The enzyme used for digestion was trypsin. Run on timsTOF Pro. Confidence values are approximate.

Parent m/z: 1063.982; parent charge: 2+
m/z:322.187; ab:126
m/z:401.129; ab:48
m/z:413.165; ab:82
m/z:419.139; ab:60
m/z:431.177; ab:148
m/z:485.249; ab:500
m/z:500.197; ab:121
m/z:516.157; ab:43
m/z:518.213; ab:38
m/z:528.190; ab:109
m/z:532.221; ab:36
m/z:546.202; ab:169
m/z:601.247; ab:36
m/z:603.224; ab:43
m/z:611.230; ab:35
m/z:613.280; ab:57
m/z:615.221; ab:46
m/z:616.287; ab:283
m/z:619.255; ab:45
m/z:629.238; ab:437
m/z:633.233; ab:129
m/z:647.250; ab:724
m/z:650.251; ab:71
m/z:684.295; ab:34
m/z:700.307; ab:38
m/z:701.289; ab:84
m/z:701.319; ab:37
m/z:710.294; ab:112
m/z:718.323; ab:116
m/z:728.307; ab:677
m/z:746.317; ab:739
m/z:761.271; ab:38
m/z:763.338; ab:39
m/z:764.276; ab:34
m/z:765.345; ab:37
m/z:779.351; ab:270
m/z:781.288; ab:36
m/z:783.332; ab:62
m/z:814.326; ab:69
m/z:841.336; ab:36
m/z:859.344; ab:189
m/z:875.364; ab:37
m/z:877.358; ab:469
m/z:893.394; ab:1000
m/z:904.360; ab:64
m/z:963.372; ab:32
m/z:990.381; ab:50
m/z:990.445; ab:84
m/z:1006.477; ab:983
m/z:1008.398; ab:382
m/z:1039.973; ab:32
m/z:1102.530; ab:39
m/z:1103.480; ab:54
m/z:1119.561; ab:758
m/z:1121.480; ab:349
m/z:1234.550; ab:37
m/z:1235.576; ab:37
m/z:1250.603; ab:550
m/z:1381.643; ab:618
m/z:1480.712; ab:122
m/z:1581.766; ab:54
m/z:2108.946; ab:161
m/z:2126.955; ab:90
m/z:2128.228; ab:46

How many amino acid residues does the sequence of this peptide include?
It contains 17 residues.

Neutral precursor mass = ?
The expression (m/z − 1.00728) × 2 evaluates to 2125.949 Da.

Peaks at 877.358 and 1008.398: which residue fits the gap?
The gap is 131.040, which matches methionine (M), residue mass 131.040.

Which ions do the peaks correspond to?
- y2, 322.187
- y3, 485.249
- y4, 616.287
- y5, 779.351
- y6, 893.394
- y7, 1006.477
- y8, 1119.561
- y9, 1250.603
- y10, 1381.643
- y11, 1480.712
- y12, 1581.766
- b4, 431.177
- b5, 546.202
- b6, 647.250
- b7, 746.317
- b8, 877.358
- b9, 1008.398
- b10, 1121.480
- y8-NH3, 1102.530
- b4-H2O, 413.165
- b5-H2O, 528.190
- b6-H2O, 629.238
- b7-H2O, 728.307
- b8-H2O, 859.344
- b9-H2O, 990.381
- b10-H2O, 1103.480
- a6, 619.255
- a7, 718.323
- precursor, 2126.955
- DSDT internal, 419.139

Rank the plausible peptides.
DLDSDTVMMLINYMYFR - 99%

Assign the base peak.
The signal at m/z 893.394 is annotated y6: the last 6 residues (NYMYFR), charge 1+.